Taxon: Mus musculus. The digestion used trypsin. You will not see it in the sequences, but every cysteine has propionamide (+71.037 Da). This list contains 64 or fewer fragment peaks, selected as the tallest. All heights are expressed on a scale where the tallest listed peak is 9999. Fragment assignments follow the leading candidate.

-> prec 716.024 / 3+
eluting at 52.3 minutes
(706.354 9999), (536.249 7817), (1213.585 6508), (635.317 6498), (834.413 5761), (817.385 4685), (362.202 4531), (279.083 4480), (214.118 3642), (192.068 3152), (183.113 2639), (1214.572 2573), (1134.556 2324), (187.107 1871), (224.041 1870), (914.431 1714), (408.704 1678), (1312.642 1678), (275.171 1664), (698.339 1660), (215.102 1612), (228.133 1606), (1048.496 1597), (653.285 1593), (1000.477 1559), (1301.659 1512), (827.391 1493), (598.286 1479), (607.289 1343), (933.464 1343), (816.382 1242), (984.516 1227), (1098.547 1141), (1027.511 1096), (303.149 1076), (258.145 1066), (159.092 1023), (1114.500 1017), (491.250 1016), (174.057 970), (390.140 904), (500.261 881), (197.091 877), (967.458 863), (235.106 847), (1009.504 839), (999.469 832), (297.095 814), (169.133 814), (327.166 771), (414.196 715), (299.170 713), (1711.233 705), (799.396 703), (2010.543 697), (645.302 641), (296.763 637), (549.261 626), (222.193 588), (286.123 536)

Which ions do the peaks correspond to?
- internal DV-CO, 187.11
- b2-NH3, 197.09
- b2, 214.12
- internal DV, 215.10
- internal VQ, 228.13
- y2-NH3, 258.15
- y2, 275.17
- internal VQA, 299.17
- y3, 362.20
- internal CSQ, 390.14
- y7-H2O^2, 408.70
- internal ADVQ, 414.20
- y4, 536.25
- b11-H2O^2, 598.29
- b11^2, 607.29
- y5, 635.32
- y6, 706.35
- y7-NH3, 817.39
- b7, 827.39
- y7, 834.41
- b8, 914.43
- y8, 933.46
- b18^2, 1000.48
- b9-H2O, 1009.50
- b9, 1027.51
- y9, 1048.50
- b10, 1098.55
- b11, 1213.59
- y12-H2O, 1301.66
- b12, 1312.64

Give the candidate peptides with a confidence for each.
{"VNTFVHESLADVQAVCSQK": "99%"}

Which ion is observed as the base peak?
You are looking at y6 at m/z 706.354, which corresponds to the last 6 residues (AVCSQK), charge 1+.

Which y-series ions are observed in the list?
y2, y3, y4, y5, y6, y7, y8 and y9.

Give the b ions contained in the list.
b2, b7, b8, b9, b10, b11, b12 and b18.

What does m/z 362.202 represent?
m/z 362.202 is y3: the last 3 residues (SQK), charge 1+.